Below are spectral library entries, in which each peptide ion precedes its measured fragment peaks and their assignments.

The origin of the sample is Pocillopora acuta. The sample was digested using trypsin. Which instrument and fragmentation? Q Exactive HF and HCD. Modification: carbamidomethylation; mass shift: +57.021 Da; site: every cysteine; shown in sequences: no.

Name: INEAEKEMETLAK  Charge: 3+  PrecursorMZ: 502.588
110.072 (30)
120.081 (45)
129.102 (100) <y1-H2O>
130.086 (23) <y1-NH3>
136.076 (39)
147.113 (35) <y1>
157.134 (7)
166.060 (6)
173.092 (6)
175.120 (7)
183.113 (6)
200.138 (7) <a2>
201.123 (11) <y2-NH3>
216.133 (7)
218.150 (11) <y2>
228.134 (7) <b2>
234.145 (18)
235.145 (6)
240.134 (10)
244.093 (8)
244.165 (6)
249.160 (8)
251.150 (13)
304.105 (6)
482.260 (10)
496.231 (10)
575.290 (8) <y10^2+>
593.293 (9)
630.805 (7) <y11-H2O^2+>
639.813 (7) <y11^2+>
679.323 (6)
687.820 (9)
688.321 (23) <y12-NH3^2+>
692.363 (7) <y6>
696.358 (8)
696.843 (21) <y12^2+>
721.389 (6)
746.386 (6)
821.407 (12) <y7>
949.500 (7) <y8>
Reliability: 0.99

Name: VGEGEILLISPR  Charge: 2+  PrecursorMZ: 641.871
102.055 (23) <imm E>
104.053 (19)
110.072 (46)
120.081 (68)
129.102 (74) <a2>
136.076 (100)
147.113 (25)
157.097 (18) <b2>
159.091 (53)
169.133 (13)
175.119 (44) <y1>
185.165 (16)
186.124 (39)
187.071 (17)
197.128 (13)
199.180 (16)
201.123 (14)
204.134 (16)
209.104 (13)
214.118 (16)
215.139 (22)
233.130 (29)
235.143 (36)
261.124 (13)
263.138 (17)
278.114 (17)
288.203 (16)
304.162 (14)
359.204 (29) <y3>
472.287 (23) <y4>
506.272 (34)
585.375 (33) <y5>
698.460 (48) <y6>
811.544 (29) <y7>
817.442 (14)
997.605 (25) <y9>
1021.528 (22)
1024.519 (19)
1070.515 (20)
1183.668 (14) <y11>
Reliability: 0.99

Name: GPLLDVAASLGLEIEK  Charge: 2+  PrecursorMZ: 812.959
120.081 (68)
127.087 (37) <a2>
129.102 (42) <y1-H2O>
133.086 (15)
136.076 (35)
147.113 (24) <y1>
155.081 (82) <b2>
169.133 (14)
175.119 (19)
183.149 (28) <internal PL-CO>
197.129 (18)
200.139 (17)
201.124 (17) <internal SL>
211.144 (20) <internal PL>
228.134 (26)
230.113 (21) <internal AAS>
240.171 (24) <a3>
268.165 (100) <b3>
299.173 (14)
353.256 (32) <a4>
381.251 (15) <b4>
385.256 (20)
389.239 (20) <y3>
439.255 (22) <internal PLLD>
482.263 (16)
496.277 (29) <b5>
500.274 (18) <y4-H2O>
518.283 (24) <y4>
688.390 (44) <y6>
693.375 (15)
801.474 (21) <y7>
888.505 (45) <y8>
927.529 (22)
959.543 (61) <y9>
1017.548 (16)
1030.579 (93) <y10>
1041.619 (15)
1129.648 (42) <y11>
1244.672 (80) <y12>
1357.755 (32) <y13>
Reliability: 0.99